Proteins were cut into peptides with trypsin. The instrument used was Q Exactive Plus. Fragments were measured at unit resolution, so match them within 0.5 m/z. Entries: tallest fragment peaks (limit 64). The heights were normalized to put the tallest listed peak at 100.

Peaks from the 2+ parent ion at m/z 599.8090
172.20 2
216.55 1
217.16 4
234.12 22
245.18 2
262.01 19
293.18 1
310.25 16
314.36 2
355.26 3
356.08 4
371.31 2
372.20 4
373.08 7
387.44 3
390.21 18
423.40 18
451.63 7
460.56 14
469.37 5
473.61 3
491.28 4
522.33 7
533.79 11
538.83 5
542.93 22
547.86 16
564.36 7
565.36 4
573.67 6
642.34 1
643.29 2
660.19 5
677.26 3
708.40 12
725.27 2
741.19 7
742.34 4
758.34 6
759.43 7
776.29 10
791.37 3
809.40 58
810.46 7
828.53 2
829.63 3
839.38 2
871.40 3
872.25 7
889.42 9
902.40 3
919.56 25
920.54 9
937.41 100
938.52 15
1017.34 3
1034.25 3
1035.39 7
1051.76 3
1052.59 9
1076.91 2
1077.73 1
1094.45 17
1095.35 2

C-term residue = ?
K, lysine.

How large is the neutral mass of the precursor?
Subtract 1.00728 from the m/z and multiply the result by 2: 1197.603 Da.

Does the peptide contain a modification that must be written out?
No.

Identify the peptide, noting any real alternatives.
NFQTDAVLYK
Estimated probability: 0.99

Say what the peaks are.
* 234.12 = a2
* 245.18 = b2-NH3
* 262.01 = b2
* 310.25 = y2
* 372.20 = b3-H2O
* 373.08 = b3-NH3
* 390.21 = b3
* 423.40 = y3
* 469.37 = y8++
* 491.28 = b4
* 522.33 = y4
* 533.79 = y9-H2O++
* 542.93 = y9++
* 660.19 = b6-NH3
* 677.26 = b6
* 708.40 = y6
* 758.34 = b7-H2O
* 759.43 = b7-NH3
* 776.29 = b7
* 791.37 = y7-H2O
* 809.40 = y7
* 810.46 = y7 isotope
* 871.40 = b8-H2O
* 889.42 = b8
* 919.56 = y8-H2O
* 920.54 = y8-H2O isotope
* 937.41 = y8
* 938.52 = y8 isotope
* 1035.39 = b9-NH3
* 1052.59 = b9

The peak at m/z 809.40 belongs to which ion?
Assignment for m/z 809.40: y7, i.e. the last 7 residues (TDAVLYK), charge 1+.